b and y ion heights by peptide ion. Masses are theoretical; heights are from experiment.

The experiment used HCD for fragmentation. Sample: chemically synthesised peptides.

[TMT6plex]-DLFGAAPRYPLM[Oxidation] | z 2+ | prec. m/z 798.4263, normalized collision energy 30
166.053 : 15 y1; 279.137 : 3 y2; 345.197 : 100 b1; 376.190 : 36 y3; 458.281 : 53 b2
529.303 : 45 b8^2+; 539.253 : 14 y4; 605.350 : 43 b3; 610.835 : 35 b9^2+; 659.361 : 7 b10^2+
662.371 : 12 b4; 715.903 : 48 b11^2+; 733.408 : 39 b5; 792.407 : 29 y6; 804.445 : 67 b6
863.444 : 15 y7; 991.503 : 31 y9; 1138.571 : 22 y10; 1251.655 : 16 y11

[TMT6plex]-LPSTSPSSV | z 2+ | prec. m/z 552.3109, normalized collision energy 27
118.086 : 4 y1; 205.118 : 24 y2; 292.150 : 3 y3; 343.254 : 18 b1; 389.203 : 49 y4
476.235 : 3 y5; 527.339 : 3 b3; 628.387 : 15 b4; 715.419 : 100 b5; 899.504 : 16 b7
986.536 : 5 b8

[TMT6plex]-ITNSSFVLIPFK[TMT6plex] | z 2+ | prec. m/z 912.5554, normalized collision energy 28
343.254 : 13 b1; 376.276 : 13 y1; 444.302 : 5 b2; 523.344 : 2 y2; 558.345 : 5 b3
620.397 : 100 y3; 645.377 : 4 b4; 732.409 : 6 b5; 733.481 : 12 y4; 846.565 : 11 y5
879.477 : 10 b6; 945.633 : 5 y6; 978.546 : 20 b7; 1091.630 : 25 b8; 1179.734 : 3 y8
1204.714 : 45 b9; 1266.766 : 2 y9; 1448.835 : 1 b11; 1481.857 : 4 y11

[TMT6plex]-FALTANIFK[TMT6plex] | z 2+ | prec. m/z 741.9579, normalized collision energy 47
376.276 : 44 y1; 377.239 : 100 b1; 448.276 : 98 b2; 523.344 : 35 y2; 561.360 : 44 b3
636.428 : 9 y3; 662.407 : 28 b4; 750.471 : 8 y4; 821.508 : 5 y5; 847.488 : 21 b6
922.556 : 4 y6; 960.572 : 3 b7; 1035.640 : 2 y7

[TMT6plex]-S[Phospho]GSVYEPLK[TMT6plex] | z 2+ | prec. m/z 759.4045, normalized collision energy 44
376.276 : 90 y1; 397.169 : 11 b1; 489.360 : 13 y2; 541.222 : 3 b3; 586.413 : 100 y3
640.290 : 2 b4; 715.455 : 11 y4; 803.354 : 2 b5; 878.518 : 9 y5; 932.396 : 2 b6
977.587 : 1 y6; 1121.640 : 2 y8

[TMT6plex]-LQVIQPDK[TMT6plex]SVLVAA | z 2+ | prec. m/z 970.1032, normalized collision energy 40
343.254 : 53 b1; 471.313 : 100 b2; 472.313 : 10 y5; 570.381 : 70 b3; 683.465 : 43 b4
690.934 : 17 b8^2+; 734.450 : 46 b9^2+; 734.950 : 16 y12^2+; 783.985 : 29 b10^2+; 811.524 : 44 b5
840.527 : 22 b11^2+; 890.061 : 5 b12^2+; 916.603 : 8 y7; 1023.604 : 13 b7; 1128.683 : 8 y9